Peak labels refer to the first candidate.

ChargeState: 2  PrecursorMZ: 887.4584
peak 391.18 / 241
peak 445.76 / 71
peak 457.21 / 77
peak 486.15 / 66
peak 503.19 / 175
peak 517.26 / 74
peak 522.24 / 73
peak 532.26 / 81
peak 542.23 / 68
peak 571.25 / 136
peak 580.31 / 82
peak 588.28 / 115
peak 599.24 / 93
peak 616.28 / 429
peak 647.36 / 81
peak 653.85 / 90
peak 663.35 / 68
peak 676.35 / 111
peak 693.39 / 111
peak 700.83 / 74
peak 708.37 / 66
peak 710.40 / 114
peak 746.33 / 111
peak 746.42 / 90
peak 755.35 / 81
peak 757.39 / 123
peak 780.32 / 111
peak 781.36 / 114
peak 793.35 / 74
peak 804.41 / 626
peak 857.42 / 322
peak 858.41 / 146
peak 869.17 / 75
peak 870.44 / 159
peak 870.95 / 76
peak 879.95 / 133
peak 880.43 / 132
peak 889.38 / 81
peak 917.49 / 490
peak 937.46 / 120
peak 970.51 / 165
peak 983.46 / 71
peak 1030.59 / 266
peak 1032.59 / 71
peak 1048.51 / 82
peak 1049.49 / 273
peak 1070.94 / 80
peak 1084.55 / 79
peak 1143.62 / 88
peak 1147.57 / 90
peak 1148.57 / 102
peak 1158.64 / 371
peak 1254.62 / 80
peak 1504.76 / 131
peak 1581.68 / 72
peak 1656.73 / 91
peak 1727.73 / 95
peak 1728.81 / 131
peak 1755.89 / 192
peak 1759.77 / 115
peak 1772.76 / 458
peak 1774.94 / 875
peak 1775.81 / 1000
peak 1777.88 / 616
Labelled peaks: y8 804.41; y9 917.49; b5 616.28; y11 1158.64; b7 857.42; y10 1030.59; y3 391.18; b4 503.19; b8 970.51; a5 588.28; y13++ 693.39; y6 676.35; b5-NH3 599.24
Possible identities:
  MEQNLQLLGATAIEDK: 0.99
Chemical formula: C75H128N20O27S | Precursor error: +2.5 ppm | Intensity explained: 32% | Bond coverage: 8 of 15 | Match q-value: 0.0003 | Protein match: Phospholipid-transporting ATPase IK (Atp8b3, Q6UQ17)

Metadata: The sample was obtained from Mus musculus. Experimental condition: material: sperm from caudal epididymis; time: 8 weeks old; multiplexed genotypes: Tmem232 knockout and wild type. The sample was digested using trypsin. The mass spectrometer was timsTOF Pro. Multiply charged fragments may be listed at their singly charged m/z, since the data were charge-deconvoluted.